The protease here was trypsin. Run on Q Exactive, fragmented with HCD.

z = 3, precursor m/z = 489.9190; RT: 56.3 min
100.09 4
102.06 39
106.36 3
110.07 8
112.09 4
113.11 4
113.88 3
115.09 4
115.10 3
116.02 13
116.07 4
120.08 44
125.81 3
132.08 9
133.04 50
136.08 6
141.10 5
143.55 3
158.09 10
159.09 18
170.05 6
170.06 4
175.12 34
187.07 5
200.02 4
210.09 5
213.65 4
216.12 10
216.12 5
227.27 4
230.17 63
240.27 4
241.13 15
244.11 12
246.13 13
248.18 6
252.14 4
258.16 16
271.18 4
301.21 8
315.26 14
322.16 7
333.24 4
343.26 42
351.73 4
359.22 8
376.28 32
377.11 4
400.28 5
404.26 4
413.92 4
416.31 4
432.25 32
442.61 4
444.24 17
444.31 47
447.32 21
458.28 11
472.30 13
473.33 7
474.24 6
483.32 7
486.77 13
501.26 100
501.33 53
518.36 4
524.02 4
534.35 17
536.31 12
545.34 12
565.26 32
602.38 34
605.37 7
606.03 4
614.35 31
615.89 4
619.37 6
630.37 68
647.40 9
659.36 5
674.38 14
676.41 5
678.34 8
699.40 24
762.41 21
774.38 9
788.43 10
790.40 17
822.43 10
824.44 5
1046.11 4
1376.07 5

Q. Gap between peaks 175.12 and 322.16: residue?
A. For a gap of 147.04, the match is methionine (M) with oxidation, with residue mass 147.04.

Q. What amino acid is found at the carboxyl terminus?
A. R, that is, arginine.

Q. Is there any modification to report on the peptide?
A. Yes, modified as follows: a TMT 6/10/11-plex tag on the N-terminus, carbamidomethylation on C5 and oxidation on M9.

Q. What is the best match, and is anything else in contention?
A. [+229.1629]-LTGEC[+57.0215]LGWM[+15.9949]R
Confidence: 99%

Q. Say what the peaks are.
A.
102.06	imm(E)
112.09	imm(R-17)
133.04	imm(C(cam))
158.09	y1-17
159.09	imm(W)
175.12	y1
230.17	tag ion
258.16	y2-64
315.26	a1
322.16	y2
343.26	b1
416.31	a2
444.24	y3-64
444.31	b2
473.33	a3
483.32	b3-18
501.26	y4-64
501.33	b3
565.26	y4
602.38	a4
614.35	y5-64
630.37	b4
678.34	y5
762.41	a5
774.38	y6-64
790.40	b5

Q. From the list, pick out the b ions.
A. b1, b2, b3, b4 and b5.

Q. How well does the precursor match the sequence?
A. The calculated value is m/z 489.9144, and the resulting error is +9.4 ppm.

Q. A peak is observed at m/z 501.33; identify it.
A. For m/z 501.33, the assignment is b3: the first 3 residues (LTG), charge 1+.